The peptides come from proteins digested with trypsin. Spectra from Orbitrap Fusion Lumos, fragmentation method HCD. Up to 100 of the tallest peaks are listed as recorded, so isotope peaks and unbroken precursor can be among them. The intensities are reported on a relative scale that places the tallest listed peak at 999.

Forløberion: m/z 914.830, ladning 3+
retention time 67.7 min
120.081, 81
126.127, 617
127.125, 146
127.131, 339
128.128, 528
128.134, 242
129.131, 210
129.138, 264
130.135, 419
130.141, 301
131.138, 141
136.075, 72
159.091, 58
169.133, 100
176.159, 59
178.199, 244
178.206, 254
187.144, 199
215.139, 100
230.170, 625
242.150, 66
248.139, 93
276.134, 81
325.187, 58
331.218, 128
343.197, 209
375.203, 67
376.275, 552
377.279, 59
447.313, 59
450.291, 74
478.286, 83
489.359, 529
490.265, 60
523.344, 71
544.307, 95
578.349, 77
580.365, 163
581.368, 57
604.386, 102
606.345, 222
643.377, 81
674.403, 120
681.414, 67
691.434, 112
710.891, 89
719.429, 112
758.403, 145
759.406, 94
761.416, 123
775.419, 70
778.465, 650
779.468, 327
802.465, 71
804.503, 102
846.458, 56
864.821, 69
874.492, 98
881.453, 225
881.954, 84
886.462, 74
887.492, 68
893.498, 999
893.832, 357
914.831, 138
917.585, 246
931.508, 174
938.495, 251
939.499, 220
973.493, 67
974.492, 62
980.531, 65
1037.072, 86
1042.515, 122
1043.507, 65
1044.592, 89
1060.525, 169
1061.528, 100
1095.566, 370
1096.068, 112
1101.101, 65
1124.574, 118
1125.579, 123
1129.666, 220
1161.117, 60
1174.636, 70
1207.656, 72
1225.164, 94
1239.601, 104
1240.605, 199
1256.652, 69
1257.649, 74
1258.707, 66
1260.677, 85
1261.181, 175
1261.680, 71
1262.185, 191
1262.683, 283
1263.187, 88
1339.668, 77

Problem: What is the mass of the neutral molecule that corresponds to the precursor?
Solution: It is 2741.468 Da, since (m/z − 1.00728) × 3 gives that value.

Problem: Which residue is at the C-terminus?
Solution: Residue: lysine (K).

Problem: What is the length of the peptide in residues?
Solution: It contains 19 residues.

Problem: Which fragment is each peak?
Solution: 376.28 -> y1, 489.36 -> y2, 604.39 -> y3, 804.50 -> y5, 917.59 -> y6, 1129.67 -> y8, 1258.71 -> y9, 874.49 -> y13++, 331.22 -> b1, 478.29 -> b2, 606.35 -> b3, 719.43 -> b4, 802.47 -> b5-CH4SO, 931.51 -> b6-CH4SO, 1044.59 -> b7-CH4SO, 1207.66 -> b8-CH4SO, 450.29 -> a2, 578.35 -> a3, 691.43 -> a4, 893.50 -> p-CH4SO+++, 914.83 -> p+++, 120.08 -> imm F, 136.08 -> imm Y, 230.17 -> whole tag, 126.13 -> tag reporter, 127.13 -> tag reporter, 127.13 -> tag reporter, 128.13 -> tag reporter, 128.13 -> tag reporter, 129.13 -> tag reporter, 129.14 -> tag reporter, 130.14 -> tag reporter, 130.14 -> tag reporter, 131.14 -> tag reporter, 377.28 -> y1 iso1, 893.83 -> p-CH4SO+++ iso1

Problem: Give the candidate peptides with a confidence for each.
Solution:
1) [TMT6plex]-TFQLM[Oxidation]ELYGREPDLSLDIK[TMT6plex] | 99%

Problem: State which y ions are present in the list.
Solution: y1, y2, y3, y5, y6, y8, y9 and y13.

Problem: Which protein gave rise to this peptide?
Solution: Major urinary protein 3 (Mup3, P04939), residues 135 to 153.

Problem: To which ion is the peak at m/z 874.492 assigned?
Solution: m/z 874.492 represents y13++, namely the last 13 residues (LYGREPDLSLDIK), charge 2+.